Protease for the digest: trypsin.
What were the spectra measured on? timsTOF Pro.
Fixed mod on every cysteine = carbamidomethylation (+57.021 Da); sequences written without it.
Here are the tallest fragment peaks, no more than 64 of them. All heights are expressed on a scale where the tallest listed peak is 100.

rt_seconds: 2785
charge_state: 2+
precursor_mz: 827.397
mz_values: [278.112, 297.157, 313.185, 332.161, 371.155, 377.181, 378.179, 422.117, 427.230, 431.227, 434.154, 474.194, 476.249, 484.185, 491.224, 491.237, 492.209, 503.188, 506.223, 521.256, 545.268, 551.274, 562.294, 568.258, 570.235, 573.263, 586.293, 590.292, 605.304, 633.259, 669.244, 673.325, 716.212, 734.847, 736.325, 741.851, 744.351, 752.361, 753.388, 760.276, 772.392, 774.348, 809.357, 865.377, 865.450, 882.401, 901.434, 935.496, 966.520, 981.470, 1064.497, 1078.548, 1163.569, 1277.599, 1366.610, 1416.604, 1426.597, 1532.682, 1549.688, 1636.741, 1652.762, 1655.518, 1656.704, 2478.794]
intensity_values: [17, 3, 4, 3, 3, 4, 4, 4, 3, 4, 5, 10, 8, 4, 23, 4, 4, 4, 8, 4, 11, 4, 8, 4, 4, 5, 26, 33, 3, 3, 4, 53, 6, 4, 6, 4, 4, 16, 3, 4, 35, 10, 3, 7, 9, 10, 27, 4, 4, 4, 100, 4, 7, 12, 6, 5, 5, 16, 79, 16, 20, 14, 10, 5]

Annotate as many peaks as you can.
y5 at 586.293, y6 +S at 673.325, y7 +V at 772.392, y8 +E at 901.434, y9 +Y at 1064.497, y10 +V at 1163.569, y11 +N at 1277.599, b2 +YN at 278.112, b3 +V at 377.181, b4 +N at 491.224, b5 +V at 590.292, b7 +YE at 882.401, b8 +V at 981.470, b4-NH3 at 474.194, b5-NH3 at 573.263, b6-NH3 at 736.325, b7-NH3 at 865.377, a5 at 562.294, int(VNV) at 313.185, int(NVNV) at 427.230, int(VNVY) at 476.249, int(NVYE) at 506.223

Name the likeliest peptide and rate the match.
  YNVNVYEVSPQGER (prob. 99%)

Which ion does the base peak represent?
The ion at m/z 1064.497 is y9, corresponding to the last 9 residues (YEVSPQGER), charge 1+.

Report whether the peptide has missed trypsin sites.
Missed cleavages: none.

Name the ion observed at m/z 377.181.
The signal at m/z 377.181 is annotated b3: the first 3 residues (YNV), charge 1+.